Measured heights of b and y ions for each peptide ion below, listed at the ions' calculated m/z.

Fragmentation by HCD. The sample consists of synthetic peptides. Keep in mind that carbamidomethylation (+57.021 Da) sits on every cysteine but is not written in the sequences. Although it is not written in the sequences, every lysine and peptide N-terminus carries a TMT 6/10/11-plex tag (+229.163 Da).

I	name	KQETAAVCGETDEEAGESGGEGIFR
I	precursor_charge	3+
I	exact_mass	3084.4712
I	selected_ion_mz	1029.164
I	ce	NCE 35
质荷比	相对强度	归属
175.119	170	y1+
294.218	10	b1++
322.187	50	y2+
358.247	20	b2++
422.768	210	b3++
473.292	280	b4++
492.293	260	y4+
508.811	609	b5++
544.329	999	b6++
587.428	100	b1+
593.863	370	b7++
621.336	20	y5+
673.879	130	b8++
678.357	50	y6+
702.389	120	b9++
715.487	40	b2+
735.378	130	y7+
766.911	160	b10++
817.435	70	b11++
822.410	320	y8+
844.529	100	b3+
874.948	210	b12++
939.469	80	b13++
945.577	90	b4+
951.453	60	y9+
1003.991	60	b14++
1008.474	360	y10+
1016.614	210	b5+
1079.512	400	y11+
1087.651	320	b6+
1186.720	160	b7+
1208.554	200	y12+
1337.597	280	y13+
1346.750	50	b8+
1403.772	20	b9+
1452.624	150	y14+
1532.814	30	b10+
1553.671	150	y15+
1682.714	40	y16+
1739.735	100	y17+
1899.766	70	y18+
//

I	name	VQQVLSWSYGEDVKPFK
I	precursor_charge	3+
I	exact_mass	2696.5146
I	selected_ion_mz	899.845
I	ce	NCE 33
质荷比	相对强度	归属
329.239	310	b1+
376.276	410	y1+
457.297	250	b2+
489.331	130	y4++
523.344	90	y2+
538.865	390	y5++
585.356	519	b3+
596.379	60	y6++
620.397	999	y3+
684.424	490	b4+
689.411	60	y8++
770.942	60	y9++
797.508	320	b5+
814.458	70	y10++
884.540	270	b6+
951.014	60	y12++
977.655	110	y4+
1007.556	60	y13++
1039.570	130	b14++
1070.620	60	b7+
1076.723	60	y5+
1157.652	80	b8+
1191.750	40	y6+
1320.715	30	b9+
1377.736	120	b10+
1540.878	30	y9+
1621.806	130	b12+
1627.910	80	y10+
1901.021	50	y12+
//

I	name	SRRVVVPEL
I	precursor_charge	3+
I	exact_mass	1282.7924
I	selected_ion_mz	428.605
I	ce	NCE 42
质荷比	相对强度	归属
132.102	350	y1+
237.155	30	b2++
315.206	420	b3++
317.202	20	b1+
358.197	40	y3+
364.740	330	b4++
414.274	999	b5++
463.809	290	b6++
473.303	70	b2+
484.306	20	y8++
512.335	70	b7++
576.856	50	b8++
629.404	20	b3+
728.473	30	b4+
811.504	30	y7+
827.541	70	b5+
//